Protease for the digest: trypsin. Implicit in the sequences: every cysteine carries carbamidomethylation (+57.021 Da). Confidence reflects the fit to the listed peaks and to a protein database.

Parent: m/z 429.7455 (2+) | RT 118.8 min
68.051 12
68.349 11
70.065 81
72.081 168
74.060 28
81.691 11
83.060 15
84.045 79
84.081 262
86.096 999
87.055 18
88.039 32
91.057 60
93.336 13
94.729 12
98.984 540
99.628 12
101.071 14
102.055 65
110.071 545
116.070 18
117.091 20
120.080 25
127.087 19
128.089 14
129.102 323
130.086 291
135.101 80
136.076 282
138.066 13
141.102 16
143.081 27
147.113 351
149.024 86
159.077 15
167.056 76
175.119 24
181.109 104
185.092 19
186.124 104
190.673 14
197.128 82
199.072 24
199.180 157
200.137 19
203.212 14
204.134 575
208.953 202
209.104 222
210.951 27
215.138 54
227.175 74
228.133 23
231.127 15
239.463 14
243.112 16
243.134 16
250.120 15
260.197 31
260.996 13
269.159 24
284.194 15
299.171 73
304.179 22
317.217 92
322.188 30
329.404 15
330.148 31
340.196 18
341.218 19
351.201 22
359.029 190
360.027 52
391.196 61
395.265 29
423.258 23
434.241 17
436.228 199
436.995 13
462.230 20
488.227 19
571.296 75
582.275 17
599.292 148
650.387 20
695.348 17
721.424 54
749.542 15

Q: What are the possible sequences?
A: HALNYLK 0.99

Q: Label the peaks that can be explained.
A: 84.081 [immonium K-NH3]; 86.096 [immonium L/I]; 87.055 [immonium N]; 110.071 [immonium H]; 129.102 [y1-H2O]; 130.086 [y1-NH3]; 136.076 [immonium Y]; 147.113 [y1]; 181.109 [a2]; 200.137 [int. LN-CO]; 209.104 [b2]; 228.133 [int. LN]; 260.197 [y2]; 269.159 [y4^2+]; 299.171 [int. ALN]; 304.179 [b3-H2O]; 322.188 [b3]; 391.196 [int. LNY]; 423.258 [y3]; 436.228 [b4]; 571.296 [a5]; 582.275 [b5-NH3]; 599.292 [b5]; 650.387 [y5]; 695.348 [b6-NH3]; 721.424 [y6]